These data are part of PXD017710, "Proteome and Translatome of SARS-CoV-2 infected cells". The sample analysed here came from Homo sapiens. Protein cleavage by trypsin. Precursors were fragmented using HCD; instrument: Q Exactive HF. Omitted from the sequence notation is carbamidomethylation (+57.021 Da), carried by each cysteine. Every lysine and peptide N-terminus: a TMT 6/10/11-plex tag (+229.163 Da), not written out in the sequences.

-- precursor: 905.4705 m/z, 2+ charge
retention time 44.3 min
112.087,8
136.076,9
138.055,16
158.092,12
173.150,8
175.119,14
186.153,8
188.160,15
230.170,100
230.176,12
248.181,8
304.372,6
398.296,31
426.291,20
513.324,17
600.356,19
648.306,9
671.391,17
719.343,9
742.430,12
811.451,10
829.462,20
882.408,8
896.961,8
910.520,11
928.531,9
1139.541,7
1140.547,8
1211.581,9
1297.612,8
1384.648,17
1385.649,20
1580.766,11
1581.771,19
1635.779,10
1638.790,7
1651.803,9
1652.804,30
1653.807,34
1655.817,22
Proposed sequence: PVSSAASVYAGAGGSGSR - 99%
Mass error: +2.5 ppm | Explained intensity: 65% | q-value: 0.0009 | Protein: Keratin, type I cytoskeletal 18 (KRT18, P05783) | Observed mass: 1808.926 Da | Residues whose order the peaks leave open: P1-V2, G11-S17
Assignments: 112.087 immonium R-NH3 | 136.076 immonium Y | 158.092 y1-NH3 | 175.119 y1 | 230.170 intact tag | 398.296 a2 | 426.291 b2 | 513.324 b3 | 600.356 b4 | 648.306 y8 | 671.391 b5 | 719.343 y9 | 742.430 b6 | 811.451 b7-H2O | 829.462 b7 | 882.408 y10 | 896.961 precursor-NH3^2 | 910.520 b8-H2O | 928.531 b8 | 1139.541 y13 | 1140.547 y13 isotope | 1297.612 y15 | 1384.648 y16 | 1385.649 y16 isotope